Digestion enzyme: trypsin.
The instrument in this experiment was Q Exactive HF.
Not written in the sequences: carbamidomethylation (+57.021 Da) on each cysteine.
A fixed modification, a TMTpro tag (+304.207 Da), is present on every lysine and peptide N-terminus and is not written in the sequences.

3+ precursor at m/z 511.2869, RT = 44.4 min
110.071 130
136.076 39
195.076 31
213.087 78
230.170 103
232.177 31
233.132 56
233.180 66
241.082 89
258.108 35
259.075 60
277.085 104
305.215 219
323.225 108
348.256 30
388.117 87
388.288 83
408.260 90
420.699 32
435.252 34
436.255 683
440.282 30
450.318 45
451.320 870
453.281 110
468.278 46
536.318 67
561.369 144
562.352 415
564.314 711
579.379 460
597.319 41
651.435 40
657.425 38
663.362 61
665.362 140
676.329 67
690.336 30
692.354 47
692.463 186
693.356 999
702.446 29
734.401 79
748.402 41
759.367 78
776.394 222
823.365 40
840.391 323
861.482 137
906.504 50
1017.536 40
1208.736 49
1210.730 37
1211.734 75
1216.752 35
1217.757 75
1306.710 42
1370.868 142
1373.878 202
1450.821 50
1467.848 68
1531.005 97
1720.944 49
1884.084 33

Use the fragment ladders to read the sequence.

Precursor (3+) at m/z 511.2869: neutral mass 1530.839 Da.

y series, reading in from the C-terminus, initial value water plus a proton (19.018):
y1 451.320: +432.302 = K(+304.21)
y2 579.379: +128.059 = Q
y3 692.463: +113.084 = L/I
The last y ion falls 839.38 short of MH+, which corresponds to a gap of unknown composition

Stepping through the b ions from the N-terminus, beginning from a proton (1.007):
b1 436.255: +435.248 = M with the terminal +304.21
b2 564.314: +128.059 = Q
b3 693.356: +129.042 = E
b4 840.391: +147.035 = M(+15.99)
Subtracting water and the last b ion from MH+: 673.44 = a gap of unknown composition

The matching sequence is MQEM[Oxidation]LQK, which has a calculated mass of 1530.840 Da. The ladders do not distinguish L from I.

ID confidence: 99%
Assigned peaks: 258.108 is int QE; 259.075 is int EM[Oxidation]-H2O; 277.085 is int EM[Oxidation]; 305.215 is tag ion; 408.260 is a1; 436.255 is b1; 451.320 is y1; 536.318 is a2; 561.369 is y2-H2O; 562.352 is y2-NH3; 564.314 is b2; 579.379 is y2; 665.362 is a3; 676.329 is b3-NH3; 692.463 is y3; 693.356 is b3; 776.394 is b4-CH4SO; 823.365 is b4-NH3; 840.391 is b4; 1017.536 is b6-CH4SO